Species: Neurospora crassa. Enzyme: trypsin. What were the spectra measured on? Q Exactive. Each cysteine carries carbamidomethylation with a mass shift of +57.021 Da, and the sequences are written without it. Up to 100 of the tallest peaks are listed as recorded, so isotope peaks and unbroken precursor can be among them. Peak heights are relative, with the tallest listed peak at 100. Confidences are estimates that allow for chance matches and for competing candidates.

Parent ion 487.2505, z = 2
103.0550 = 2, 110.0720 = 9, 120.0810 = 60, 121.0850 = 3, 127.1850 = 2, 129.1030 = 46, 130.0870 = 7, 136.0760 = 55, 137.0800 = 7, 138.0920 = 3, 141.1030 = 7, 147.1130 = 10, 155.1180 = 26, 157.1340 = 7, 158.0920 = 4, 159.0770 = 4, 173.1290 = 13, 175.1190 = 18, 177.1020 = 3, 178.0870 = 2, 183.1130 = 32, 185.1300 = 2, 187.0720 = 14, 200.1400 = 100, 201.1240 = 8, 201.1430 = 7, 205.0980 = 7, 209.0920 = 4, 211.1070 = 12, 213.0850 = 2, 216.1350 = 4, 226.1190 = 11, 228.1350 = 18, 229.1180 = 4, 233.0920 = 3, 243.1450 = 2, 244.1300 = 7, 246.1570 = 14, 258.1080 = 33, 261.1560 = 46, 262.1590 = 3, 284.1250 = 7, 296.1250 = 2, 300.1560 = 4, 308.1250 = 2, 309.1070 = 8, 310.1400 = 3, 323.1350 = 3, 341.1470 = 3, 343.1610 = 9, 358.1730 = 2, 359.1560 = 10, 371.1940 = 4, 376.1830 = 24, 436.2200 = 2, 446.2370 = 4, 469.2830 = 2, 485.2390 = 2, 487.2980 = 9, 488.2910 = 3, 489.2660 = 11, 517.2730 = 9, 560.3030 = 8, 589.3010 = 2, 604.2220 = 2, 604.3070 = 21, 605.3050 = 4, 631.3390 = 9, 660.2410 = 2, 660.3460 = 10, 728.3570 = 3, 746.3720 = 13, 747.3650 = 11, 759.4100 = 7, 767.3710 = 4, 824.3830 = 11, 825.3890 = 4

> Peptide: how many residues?
Length: 9 residues.

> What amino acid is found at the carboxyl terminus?
Lysine (K).

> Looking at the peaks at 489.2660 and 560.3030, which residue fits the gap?
The step is 71.0370; alanine (A) has residue mass 71.0371 and matches it.

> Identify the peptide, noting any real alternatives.
NLDAAIDNK (secure)

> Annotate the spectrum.
y1 = 147.1130, y2 = 261.1560, y3 = 376.1830, y4 = 489.2660, y5 = 560.3030, y6 = 631.3390, y7 = 746.3720, b2 = 228.1350, b3 = 343.1610, b5 = 485.2390, y1-H2O = 129.1030, y1-NH3 = 130.0870, y2-H2O = 243.1450, y2-NH3 = 244.1300, y3-H2O = 358.1730, y3-NH3 = 359.1560, y7-H2O = 728.3570, b2-NH3 = 211.1070, a2 = 200.1400, int DAA = 258.1080, int LDA = 300.1560, int LDAA = 371.1940, a2 13C = 201.1430, y2 13C = 262.1590